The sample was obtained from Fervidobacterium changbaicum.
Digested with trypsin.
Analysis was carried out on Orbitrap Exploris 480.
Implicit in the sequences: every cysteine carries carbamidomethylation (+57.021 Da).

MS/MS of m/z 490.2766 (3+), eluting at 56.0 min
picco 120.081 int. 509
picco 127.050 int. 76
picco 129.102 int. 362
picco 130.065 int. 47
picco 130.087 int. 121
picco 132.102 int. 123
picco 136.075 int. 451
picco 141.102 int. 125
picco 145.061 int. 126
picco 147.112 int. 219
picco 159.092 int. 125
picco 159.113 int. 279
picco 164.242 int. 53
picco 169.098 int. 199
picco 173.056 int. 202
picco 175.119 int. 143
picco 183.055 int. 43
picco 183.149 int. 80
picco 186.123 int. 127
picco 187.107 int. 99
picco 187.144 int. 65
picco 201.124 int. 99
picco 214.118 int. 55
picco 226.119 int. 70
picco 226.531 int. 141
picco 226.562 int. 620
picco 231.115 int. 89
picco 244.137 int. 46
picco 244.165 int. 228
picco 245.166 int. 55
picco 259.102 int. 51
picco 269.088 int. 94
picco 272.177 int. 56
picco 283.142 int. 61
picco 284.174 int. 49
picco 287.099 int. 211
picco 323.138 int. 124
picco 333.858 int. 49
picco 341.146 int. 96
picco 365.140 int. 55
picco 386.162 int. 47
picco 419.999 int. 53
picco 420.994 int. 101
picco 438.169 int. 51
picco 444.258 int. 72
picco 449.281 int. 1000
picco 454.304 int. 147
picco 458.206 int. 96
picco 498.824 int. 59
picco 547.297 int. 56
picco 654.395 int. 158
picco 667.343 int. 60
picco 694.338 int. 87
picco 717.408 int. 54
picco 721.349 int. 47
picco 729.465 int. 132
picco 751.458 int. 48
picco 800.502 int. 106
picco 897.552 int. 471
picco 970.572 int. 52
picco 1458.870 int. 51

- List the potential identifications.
  DGNVSVPAFKPLPK (firm)

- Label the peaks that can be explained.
  120.08 (imm F); 129.10 (y1-H2O+); 130.09 (y1-NH3+); 141.10 (int(PA-CO)); 145.06 (a2+); 147.11 (y1+); 159.11 (int(VS-CO)); 169.10 (int(PA)); 173.06 (b2+); 186.12 (int(NV-CO)); 187.11 (int(VS)); 214.12 (int(NV)); 244.17 (y2+); 259.10 (a3+); 269.09 (b3-H2O+); 287.10 (b3+); 444.26 (int(PAFK)); 449.28 (y8++); 454.30 (y4+); 654.40 (int(PAFKPL)); 729.47 (y6+); 800.50 (y7+); 897.55 (y8+)

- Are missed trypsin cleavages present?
  None were missed.

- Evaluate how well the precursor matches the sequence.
  Calculated m/z: 490.2768; error: -0.4 ppm.

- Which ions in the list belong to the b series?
  b2 and b3.

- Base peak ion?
  m/z 449.281 represents y8++, namely the last 8 residues (PAFKPLPK), charge 2+.